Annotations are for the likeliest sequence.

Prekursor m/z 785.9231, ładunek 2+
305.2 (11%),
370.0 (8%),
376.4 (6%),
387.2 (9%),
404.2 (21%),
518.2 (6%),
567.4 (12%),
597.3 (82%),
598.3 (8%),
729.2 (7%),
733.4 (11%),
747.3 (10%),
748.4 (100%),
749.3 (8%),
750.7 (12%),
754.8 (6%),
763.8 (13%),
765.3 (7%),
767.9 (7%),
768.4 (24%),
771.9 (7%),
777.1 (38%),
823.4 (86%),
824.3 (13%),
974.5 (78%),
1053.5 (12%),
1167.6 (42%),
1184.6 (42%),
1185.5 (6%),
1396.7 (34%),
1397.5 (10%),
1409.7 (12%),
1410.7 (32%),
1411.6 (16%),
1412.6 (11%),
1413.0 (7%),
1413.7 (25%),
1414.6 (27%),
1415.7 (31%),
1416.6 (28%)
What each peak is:
370.0	y(3)-NH3
376.4	a(1)
387.2	y(3)
404.2	b(1)
518.2	b(2)
597.3	y(5)
598.3	y(5) iso1
748.4	b(4)
749.3	b(4) iso1
777.1	parent-H2O++
823.4	y(7)
824.3	y(7) iso1
974.5	b(6)
1053.5	y(9)
1167.6	y(10)
1184.6	b(8)
1185.5	b(8) iso1
1396.7	b(10)
1397.5	b(10) iso1
Assignment: [TMTpro]-VNTEPEPIPDR - 0.99
Modified residues: a TMTpro tag on the N-terminus
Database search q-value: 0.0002
Measured neutral mass: 1569.832 Da

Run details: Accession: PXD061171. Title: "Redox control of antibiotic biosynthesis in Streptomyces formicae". The sample originates from Streptomyces formicae. Biomass from SFM agar (5 days, cellophane) lysed in SDS, chloroform/methanol precipitation, trypsin digestion in SDC, TMT16plex labelling, pooled, high-pH reversed-phase fractionation, LC-MS/MS on Orbitrap Eclipse. The sample: material: whole-cell biomass; medium: SFM agar; time: 5 days growth. Proteins were proteolysed with trypsin. Instrument: Orbitrap Eclipse; fragmentation: CID. Low-resolution MS/MS; allow 0.5 m/z on fragment masses.